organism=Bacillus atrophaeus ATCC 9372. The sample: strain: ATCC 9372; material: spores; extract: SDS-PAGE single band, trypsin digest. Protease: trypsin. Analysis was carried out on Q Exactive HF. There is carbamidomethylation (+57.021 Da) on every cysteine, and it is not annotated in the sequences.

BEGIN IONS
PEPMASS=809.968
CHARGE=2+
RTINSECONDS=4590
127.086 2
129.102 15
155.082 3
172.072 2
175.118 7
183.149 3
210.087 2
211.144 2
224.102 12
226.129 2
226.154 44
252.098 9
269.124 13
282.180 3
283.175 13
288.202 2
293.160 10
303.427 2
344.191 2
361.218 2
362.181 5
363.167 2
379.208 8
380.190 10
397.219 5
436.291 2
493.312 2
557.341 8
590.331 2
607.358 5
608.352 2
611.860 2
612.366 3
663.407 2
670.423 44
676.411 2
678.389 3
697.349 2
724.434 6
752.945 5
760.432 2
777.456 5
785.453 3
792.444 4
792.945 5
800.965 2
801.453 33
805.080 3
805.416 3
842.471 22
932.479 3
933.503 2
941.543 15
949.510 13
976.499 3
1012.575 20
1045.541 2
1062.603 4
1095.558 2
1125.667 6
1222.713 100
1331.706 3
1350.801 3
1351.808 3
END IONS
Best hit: NGPKPIAVGDLPVSVR
Assignment confidence: high
PTMs: none
Chemical formula: C72H123N21O21
Theoretical neutral mass: 1617.9202 Da
Explained intensity: 83%
Backbone bonds with an ion: 13 of 15
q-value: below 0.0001
Protein's organism: Bacillus atrophaeus
Order taken from the database: P12-V13, S14-V15
Annotation:
175.12	y1
361.22	y3
557.34	y5
670.42	y6
785.45	y7
842.47	y8
941.54	y9
1012.58	y10
1125.67	y11
1222.71	y12
611.86	y12++
1350.80	y13
724.43	y14++
752.95	y15++
172.07	b2
269.12	b3
397.22	b4
607.36	b6
678.39	b7
777.46	b8
949.51	b10
1062.60	b11
344.19	y3-NH3
252.10	b3-NH3
379.21	b4-H2O
380.19	b4-NH3
590.33	b6-NH3
760.43	b8-NH3
932.48	b10-NH3
800.97	precursor-H2O++
801.45	precursor-NH3++
127.09	int(GP-CO)
155.08	int(GP)
183.15	int(PI-CO)
211.14	int(PI)
226.15	int(PK)
282.18	int(PIA)
283.18	int(GPK)
436.29	int(PKPI)
612.37	y12++ M+1
1351.81	y13 M+1